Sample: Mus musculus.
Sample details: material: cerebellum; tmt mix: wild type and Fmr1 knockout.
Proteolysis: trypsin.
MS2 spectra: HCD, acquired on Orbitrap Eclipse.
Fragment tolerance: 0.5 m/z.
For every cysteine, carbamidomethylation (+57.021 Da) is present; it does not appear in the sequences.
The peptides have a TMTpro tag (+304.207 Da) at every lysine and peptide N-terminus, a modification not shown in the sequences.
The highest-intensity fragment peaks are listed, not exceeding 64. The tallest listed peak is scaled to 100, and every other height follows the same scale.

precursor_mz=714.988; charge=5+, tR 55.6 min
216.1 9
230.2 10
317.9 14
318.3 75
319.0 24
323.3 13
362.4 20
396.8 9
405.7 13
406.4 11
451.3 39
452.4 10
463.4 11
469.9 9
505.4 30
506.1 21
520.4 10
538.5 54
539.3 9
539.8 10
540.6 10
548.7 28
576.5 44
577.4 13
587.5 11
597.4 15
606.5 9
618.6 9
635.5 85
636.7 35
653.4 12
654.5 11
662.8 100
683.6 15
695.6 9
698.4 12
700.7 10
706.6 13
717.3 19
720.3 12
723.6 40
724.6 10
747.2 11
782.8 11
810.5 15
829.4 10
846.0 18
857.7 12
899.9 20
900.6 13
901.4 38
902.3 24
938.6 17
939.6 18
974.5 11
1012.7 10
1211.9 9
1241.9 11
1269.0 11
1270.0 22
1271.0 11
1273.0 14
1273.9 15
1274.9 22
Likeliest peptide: ASIFSQASNLISTAGQQAPHPQTGPAAPSK
Certainty: strong
PTMs: only the fixed ones | Formula: C144[13C]14H254N40[15N]4O49 | Theoretical neutral mass: 3569.9087 Da | Matched intensity: 40% | Source protein: Protein piccolo (Pclo, Q9QYX7) | Location: 874-903 | Measured neutral mass: 3569.904 Da | Residues the ladder does not order: A1-S2, Q6-Q16, Q17-A26
Annotation: 318.3 is y3^2; 451.3 is y1; 452.4 is y1+i; 463.4 is b2; 520.4 is y2-H2O; 538.5 is y2; 539.3 is y2+i; 576.5 is b3; 577.4 is b3+i; 635.5 is y3; 636.7 is y3+i; 706.6 is y4; 723.6 is b4; 724.6 is b4+i; 810.5 is b5; 846.0 is y14^2; 938.6 is b6 or y16^2; 1273.0 is y23-H2O^2